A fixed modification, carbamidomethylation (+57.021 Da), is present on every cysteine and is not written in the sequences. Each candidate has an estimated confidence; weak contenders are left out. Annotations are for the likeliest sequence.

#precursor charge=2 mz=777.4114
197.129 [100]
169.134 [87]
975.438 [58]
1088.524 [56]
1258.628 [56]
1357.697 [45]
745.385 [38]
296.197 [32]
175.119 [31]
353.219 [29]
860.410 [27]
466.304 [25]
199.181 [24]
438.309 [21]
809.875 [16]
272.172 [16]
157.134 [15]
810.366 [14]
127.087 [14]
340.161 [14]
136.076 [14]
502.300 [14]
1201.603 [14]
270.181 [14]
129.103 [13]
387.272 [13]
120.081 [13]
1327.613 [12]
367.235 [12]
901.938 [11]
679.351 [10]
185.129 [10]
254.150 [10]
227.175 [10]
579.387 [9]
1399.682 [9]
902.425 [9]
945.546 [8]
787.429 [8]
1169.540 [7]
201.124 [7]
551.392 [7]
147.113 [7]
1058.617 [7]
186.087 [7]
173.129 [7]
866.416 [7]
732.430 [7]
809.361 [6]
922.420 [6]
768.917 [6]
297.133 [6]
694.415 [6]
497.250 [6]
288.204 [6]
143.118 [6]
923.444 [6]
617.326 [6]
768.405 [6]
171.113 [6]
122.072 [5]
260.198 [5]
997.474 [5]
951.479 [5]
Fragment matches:
175.119,y1
288.204,y2
387.272,y3
502.300,y4
617.326,y5
745.385,y7
860.410,y8
975.438,y9
1088.524,y10
1201.603,y11
1258.628,y12
1357.697,y13
679.351,y13 2+
197.129,b2
296.197,b3
353.219,b4
466.304,b5
579.387,b6
694.415,b7
169.134,a2
438.309,a5
551.392,a6
768.405,precursor-H2O 2+
143.118,internal GL-CO
171.113,internal GL
199.181,internal LL-CO
227.175,internal LL
270.181,internal VGL
Interpretation: PVVGLLDDGADDVLR (very strong)
Chemical formula: C67H112N18O24
Monoisotopic mass: 1552.8097 Da
Precursor mass error: -0.9 ppm
Bond coverage: 12 of 14
Measured neutral mass: 1552.808 Da

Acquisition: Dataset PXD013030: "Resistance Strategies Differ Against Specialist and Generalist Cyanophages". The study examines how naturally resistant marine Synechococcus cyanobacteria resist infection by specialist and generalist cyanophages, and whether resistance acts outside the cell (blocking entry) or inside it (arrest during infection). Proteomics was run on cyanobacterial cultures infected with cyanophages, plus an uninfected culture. Recorded for this sample: organism: Synechococcus; treatment: cyanophage infection. Proteins were proteolysed with trypsin. Instrument: Q Exactive; fragmentation: HCD.